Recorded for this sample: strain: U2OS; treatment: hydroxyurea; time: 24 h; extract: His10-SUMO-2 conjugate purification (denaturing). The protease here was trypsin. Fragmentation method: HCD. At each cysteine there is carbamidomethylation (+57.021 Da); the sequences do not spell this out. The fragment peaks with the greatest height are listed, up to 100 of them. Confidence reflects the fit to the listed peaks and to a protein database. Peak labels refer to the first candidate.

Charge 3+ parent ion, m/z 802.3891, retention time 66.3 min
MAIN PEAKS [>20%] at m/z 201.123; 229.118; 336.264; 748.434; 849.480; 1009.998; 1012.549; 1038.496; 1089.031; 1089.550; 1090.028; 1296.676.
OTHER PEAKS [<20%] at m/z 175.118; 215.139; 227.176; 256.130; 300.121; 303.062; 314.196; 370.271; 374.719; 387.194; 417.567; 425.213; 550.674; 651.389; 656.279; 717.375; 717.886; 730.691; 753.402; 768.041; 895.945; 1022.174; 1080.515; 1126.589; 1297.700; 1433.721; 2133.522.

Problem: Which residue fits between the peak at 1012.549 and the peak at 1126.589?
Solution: The residue mass of asparagine (N) is 114.043, which matches the gap of 114.040.

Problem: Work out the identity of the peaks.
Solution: 175.118 y1 +R; 425.213 y3 +YS; 651.389 y5 +LL; 748.434 y6 +P; 374.719 y6++; 849.480 y7 +T; 1012.549 y8 +Y; 1126.589 y9 +N; 1296.676 y11 +GL; 717.375 y12++ +H; 895.945 y15++ +NEN; 1009.998 y17++ +PM; 1038.496 y18++ +G; 1089.031 y19++ +T; 229.118 b2 +DL; 387.194 b4 +TG; 1080.515 y19-NH3++; 201.123 a2; 215.139 int LT; 227.176 int LL; 256.130 int TGP

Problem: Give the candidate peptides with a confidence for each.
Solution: {"DLTGPMNENHGLNYTPLLYSR": 0.99}